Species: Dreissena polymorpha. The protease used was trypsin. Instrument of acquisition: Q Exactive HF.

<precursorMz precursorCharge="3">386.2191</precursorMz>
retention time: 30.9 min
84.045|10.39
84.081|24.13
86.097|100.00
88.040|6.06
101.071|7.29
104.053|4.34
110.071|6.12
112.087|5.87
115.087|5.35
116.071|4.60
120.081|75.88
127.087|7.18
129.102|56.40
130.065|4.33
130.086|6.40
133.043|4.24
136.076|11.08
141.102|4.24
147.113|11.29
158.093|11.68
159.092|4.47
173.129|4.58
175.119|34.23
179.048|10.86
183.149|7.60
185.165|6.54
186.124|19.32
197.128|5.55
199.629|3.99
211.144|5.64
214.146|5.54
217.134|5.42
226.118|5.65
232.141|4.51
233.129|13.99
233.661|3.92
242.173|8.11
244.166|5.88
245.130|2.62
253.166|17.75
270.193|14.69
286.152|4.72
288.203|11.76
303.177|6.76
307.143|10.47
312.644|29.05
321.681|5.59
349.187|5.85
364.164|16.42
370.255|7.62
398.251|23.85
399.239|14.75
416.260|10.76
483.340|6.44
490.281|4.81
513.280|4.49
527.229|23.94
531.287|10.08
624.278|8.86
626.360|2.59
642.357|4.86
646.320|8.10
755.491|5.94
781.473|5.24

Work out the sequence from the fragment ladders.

The precursor at m/z 386.2191 with charge 3+ has a neutral mass of 1155.635 Da.

Stepping through the y ions from the C-terminus, beginning from water plus a proton (19.018):
y1 175.119: +156.101 = R
y2 288.203: +113.084 = L/I
y3 416.260: +128.057 = Q
y4 531.287: +115.027 = D
y5 646.320: +115.033 = D
Delta mass, final y ion to intact peptide (MH+): 510.32 = an unassigned stretch

b ladder, read from the N-terminal end, beginning with a proton (1.007):
b2 270.193: +269.186 = perhaps L/I + R (order unknown)
b3 398.251: +128.058 = Q
b5 626.360: +228.109 = perhaps D + L/I, or E + V, or M + P (order unknown)

Between the cleavages of b 398.251 and y 646.320, by the precursor mass: 113.08 = L/I

Sequence with mass gaps: (269.186 Da)QLDDQLR. L is written for L/I.

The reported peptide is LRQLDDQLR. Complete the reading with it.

LR weighs 269.185, for the gap of 269.186.
Whole peptide: calculated 1155.636 Da, measured 1155.635.

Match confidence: high
Labelled peaks: 84.045: immonium Q-NH3, 86.097: immonium L/I, 88.040: immonium D, 101.071: immonium Q, 112.087: immonium R-NH3, 127.087: b2-NH3++, 158.093: y1-NH3+, 175.119: y1+, 199.629: b3++, 253.166: b2-NH3+, 270.193: b2+, 288.203: y2+, 370.255: a3+, 398.251: b3+, 399.239: y3-NH3+, 416.260: y3+, 513.280: y4-H2O+, 531.287: y4+, 626.360: b5+, 646.320: y5+